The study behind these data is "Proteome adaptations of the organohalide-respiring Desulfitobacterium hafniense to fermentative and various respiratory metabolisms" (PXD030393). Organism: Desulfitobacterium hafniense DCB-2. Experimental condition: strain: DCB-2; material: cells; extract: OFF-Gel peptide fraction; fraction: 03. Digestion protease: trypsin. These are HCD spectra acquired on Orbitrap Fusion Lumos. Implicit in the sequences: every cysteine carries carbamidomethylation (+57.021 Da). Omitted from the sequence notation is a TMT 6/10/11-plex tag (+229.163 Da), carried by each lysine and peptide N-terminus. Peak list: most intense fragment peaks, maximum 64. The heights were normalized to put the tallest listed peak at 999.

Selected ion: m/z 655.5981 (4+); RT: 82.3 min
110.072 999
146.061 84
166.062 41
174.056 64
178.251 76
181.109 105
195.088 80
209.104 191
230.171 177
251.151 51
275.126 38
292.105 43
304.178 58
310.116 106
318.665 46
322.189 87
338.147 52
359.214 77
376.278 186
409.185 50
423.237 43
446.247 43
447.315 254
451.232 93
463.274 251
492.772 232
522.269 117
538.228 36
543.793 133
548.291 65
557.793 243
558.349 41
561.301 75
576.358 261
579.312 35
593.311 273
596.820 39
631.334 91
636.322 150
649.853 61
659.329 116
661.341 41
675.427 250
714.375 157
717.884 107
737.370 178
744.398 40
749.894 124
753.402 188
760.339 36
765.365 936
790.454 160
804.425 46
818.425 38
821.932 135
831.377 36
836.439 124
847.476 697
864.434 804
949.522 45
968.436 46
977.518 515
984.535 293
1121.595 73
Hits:
* ESW[Trp->Kynurenin]EVIHAIEAHHGDVEAK	strong
Modified residues: oxidation to kynurenine on W3
Formula: C110[13C]8H181N29[15N]2O36
Share of listed intensity explained: 86%
Bonds covered: 18 of 18
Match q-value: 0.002
From protein: Ribonuclease Y (rny, Q24W62)
Residues: 399-417
Protein's organism: Desulfitobacterium hafniense
Precursor neutral mass: 2618.363 Da
Identified fragments: imm H 110.072, b4 765.365, b5 864.434, y6 847.476, b6 977.518, y7 984.535, b8^2+ 593.311, y3 576.358, y2 447.315, y4 675.427, b7^2+ 557.793, y7^2+ 492.772, internal-HA 209.104, y12^2+ 753.402, y1 376.278, a4 737.370, intact tag 230.171, y5 790.454, b10^2+ 714.375, b3 636.322, y13^2+ 821.932, b11^2+ 749.894, a5 836.439, y11^2+ 717.884, internal-HGD 310.116, internal-HA-28 181.109, internal-HAIE 451.232, internal-IHA 322.189, internal-HG 195.088, b1 359.214, y8^2+ 561.301, y8 1121.595, y13^3+ 548.291, b9^2+ 649.853, internal-EAH 338.147, internal-IH 251.151, internal-HGDV 409.185, a6 949.522, b2 446.247, y10^2+ 661.341, y3-18 558.349, y12-18^2+ 744.398, y9^2+ 596.820, internal-HH 275.126, b12^2+ 818.425